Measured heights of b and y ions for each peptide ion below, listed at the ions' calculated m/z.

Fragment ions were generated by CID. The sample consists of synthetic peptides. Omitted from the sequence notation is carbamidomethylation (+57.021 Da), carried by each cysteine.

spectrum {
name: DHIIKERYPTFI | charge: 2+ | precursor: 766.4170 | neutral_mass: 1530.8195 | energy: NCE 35
253.093   20 (b2); 279.170   3 (y2); 366.177   35 (b3);
477.271   8 (y4); 479.261   10 (b4); 528.285   2 (b8 2+);
576.812   3 (b9 2+); 607.356   2 (b5); 627.336   9 (b10 2+);
640.334   15 (y5); 700.870   23 (b11 2+); 708.904   100 (y11 2+);
736.399   6 (b6); 796.435   15 (y6); 892.500   9 (b7);
925.478   28 (y7); 1053.573   35 (y8); 1055.563   20 (b8);
1166.657   45 (y9); 1279.741   13 (y10)
}

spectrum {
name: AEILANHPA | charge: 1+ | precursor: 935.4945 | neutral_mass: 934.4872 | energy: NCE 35
324.167   2 (y3); 438.210   3 (y4); 498.292   1 (b5);
509.247   2 (y5); 612.335   3 (b6); 622.331   3 (y6);
735.415   8 (y7); 749.394   100 (b7); 846.447   5 (b8);
864.457   2 (y8)
}

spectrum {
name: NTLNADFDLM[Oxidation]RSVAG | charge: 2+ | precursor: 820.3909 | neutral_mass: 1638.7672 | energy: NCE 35
329.182   4 (b3); 443.225   2 (b4); 489.278   10 (y5);
514.262   7 (b5); 629.289   6 (b6); 636.313   11 (y6);
654.306   30 (b11 2+); 656.304   4 (y12 2+); 697.822   35 (b12 2+);
712.846   10 (y13 2+); 747.356   48 (b13 2+); 749.397   13 (y7);
763.369   2 (y14 2+); 776.357   9 (b7); 782.875   100 (b14 2+);
864.424   12 (y8); 891.384   6 (b8); 1004.468   4 (b9);
1011.493   12 (y9); 1126.520   17 (y10); 1151.504   7 (b10);
1197.557   9 (y11); 1307.605   5 (b11); 1311.600   16 (y12);
1394.637   4 (b12); 1424.684   2 (y13); 1493.705   1 (b13)
}

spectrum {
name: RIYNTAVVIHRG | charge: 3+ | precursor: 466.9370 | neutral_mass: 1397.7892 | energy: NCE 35
185.103   9 (y3 2+); 232.140   6 (y2); 241.645   17 (y4 2+);
270.192   3 (b2); 291.180   36 (y5 2+); 324.677   13 (b5 2+);
340.714   33 (y6 2+); 360.195   28 (b6 2+); 369.199   69 (y3);
376.232   6 (y7 2+); 409.730   30 (b7 2+); 426.756   3 (y8 2+);
433.256   4 (b3); 459.264   10 (b8 2+); 482.283   98 (y4);
515.806   3 (b9 2+); 547.299   9 (b4); 565.309   2 (y10 2+);
581.352   100 (y5); 584.335   10 (b10 2+); 621.851   2 (y11 2+);
648.346   33 (b5); 680.420   49 (y6); 719.383   85 (b6);
751.457   4 (y7); 818.452   54 (b7); 917.520   13 (b8);
1030.604   2 (b9)
}

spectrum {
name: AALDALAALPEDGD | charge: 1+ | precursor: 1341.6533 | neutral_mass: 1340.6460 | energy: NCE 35
442.230   1 (b5); 532.189   11 (y5); 555.314   5 (b6);
626.351   12 (b7); 645.273   17 (y6); 697.388   59 (b8);
716.310   5 (y7); 787.347   4 (y8); 810.472   100 (b9);
900.431   2 (y9); 907.525   2 (b10); 971.468   3 (y10);
1036.567   4 (b11); 1086.495   1 (y11); 1151.594   4 (b12);
1199.579   1 (y12); 1208.616   8 (b13)
}

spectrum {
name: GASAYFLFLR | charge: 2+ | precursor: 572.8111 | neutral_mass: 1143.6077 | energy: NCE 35
175.119   9 (y1); 216.098   4 (b3); 287.135   12 (b4);
288.203   34 (y2); 429.747   5 (y6 2+); 435.271   76 (y3);
450.198   38 (b5); 465.266   1 (y7 2+); 508.782   25 (y8 2+);
544.300   8 (y9 2+); 548.355   46 (y4); 597.267   18 (b6);
695.424   100 (y5); 710.351   46 (b7); 857.419   24 (b8);
858.487   87 (y6); 929.524   11 (y7); 970.503   21 (b9);
1016.556   11 (y8)
}